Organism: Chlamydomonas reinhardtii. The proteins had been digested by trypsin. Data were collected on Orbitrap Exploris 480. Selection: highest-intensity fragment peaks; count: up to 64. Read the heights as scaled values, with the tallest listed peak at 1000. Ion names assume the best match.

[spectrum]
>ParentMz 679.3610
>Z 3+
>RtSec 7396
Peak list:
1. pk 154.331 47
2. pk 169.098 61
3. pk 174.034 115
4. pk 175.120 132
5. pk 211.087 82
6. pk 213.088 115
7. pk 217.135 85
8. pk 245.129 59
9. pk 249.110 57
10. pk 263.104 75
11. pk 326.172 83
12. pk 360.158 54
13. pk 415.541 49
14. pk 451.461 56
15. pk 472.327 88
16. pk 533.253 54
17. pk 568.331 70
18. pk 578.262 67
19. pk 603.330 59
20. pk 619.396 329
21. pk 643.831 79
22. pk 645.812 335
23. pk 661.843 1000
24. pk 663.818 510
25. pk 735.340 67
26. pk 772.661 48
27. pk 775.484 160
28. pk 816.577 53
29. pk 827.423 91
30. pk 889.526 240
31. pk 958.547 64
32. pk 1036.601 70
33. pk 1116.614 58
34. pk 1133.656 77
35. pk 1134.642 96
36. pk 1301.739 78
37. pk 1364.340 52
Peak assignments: y1 +R 175.120 | y4 +AIL 472.327 | y5 +F 619.396 | y7 +GV 775.484 | y8 +N 889.526 | y9 +F 1036.601 | y10 +P 1133.656 | y12 +PA 1301.739 | b2 +FD 263.104 | b6 735.340 | int PDI 326.172 | int DFP 360.158
Sequence: FDFPDIPAPFNGVFAILR - 99%
Modified residues: none
Chemical formula: C100H142N22O24
Monoisotopic mass: 2035.0567 Da
Precursor mass error: +2.2 ppm
Intensity explained: 30%
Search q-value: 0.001
Organism: Chlamydomonas reinhardtii
Measured neutral mass: 2035.061 Da